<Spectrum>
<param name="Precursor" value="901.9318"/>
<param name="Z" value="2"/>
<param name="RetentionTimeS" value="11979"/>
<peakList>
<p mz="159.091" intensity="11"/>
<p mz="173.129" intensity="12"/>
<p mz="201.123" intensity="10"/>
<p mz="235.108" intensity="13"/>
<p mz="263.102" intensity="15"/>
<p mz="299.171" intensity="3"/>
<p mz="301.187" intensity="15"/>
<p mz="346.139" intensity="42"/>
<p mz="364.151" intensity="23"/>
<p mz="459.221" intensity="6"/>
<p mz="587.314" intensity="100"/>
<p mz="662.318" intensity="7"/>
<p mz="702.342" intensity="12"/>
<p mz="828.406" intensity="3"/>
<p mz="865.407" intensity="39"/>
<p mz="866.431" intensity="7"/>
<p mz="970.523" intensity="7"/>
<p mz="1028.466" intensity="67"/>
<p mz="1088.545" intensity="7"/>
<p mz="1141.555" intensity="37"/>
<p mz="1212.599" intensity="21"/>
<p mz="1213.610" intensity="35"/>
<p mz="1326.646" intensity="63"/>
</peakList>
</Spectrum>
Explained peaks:
* 587.31 = y5
* 702.34 = y6 +D
* 865.41 = y7 +Y
* 1028.47 = y8 +Y
* 1141.56 = y9 +L
* 1212.60 = y10 +A
* 1326.65 = y11 +N
* 263.10 = b2 +DF
* 364.15 = b3 +T
* 662.32 = b6 +INA
* 346.14 = b3-H2O
* 459.22 = b4-H2O
* 235.11 = a2
* 299.17 = INA internal
Sequences that fit: {"DFTINALYYDPVSER": "firm, 99%"}
Chemical formula: C82H119N19O27
Theoretical neutral mass: 1801.8523 Da
Mass error: -1.8 ppm
Bond coverage: 9 of 14
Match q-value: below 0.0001
Protein's organism: Pseudomonas putida
Neutral mass: 1801.849 Da
Residues the ladder does not order: D1-F2, P11-R15

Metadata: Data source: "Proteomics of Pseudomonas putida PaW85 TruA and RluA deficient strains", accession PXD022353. Species: Pseudomonas putida KT2440. Experimental condition: strain: PaW85 (KT2440 isogenic); material: whole cells; genotype: truA deletion; medium: M9 glucose + casamino acids; time: mid-log phase. The proteins had been digested by trypsin. Analysis was carried out on LTQ Orbitrap XL.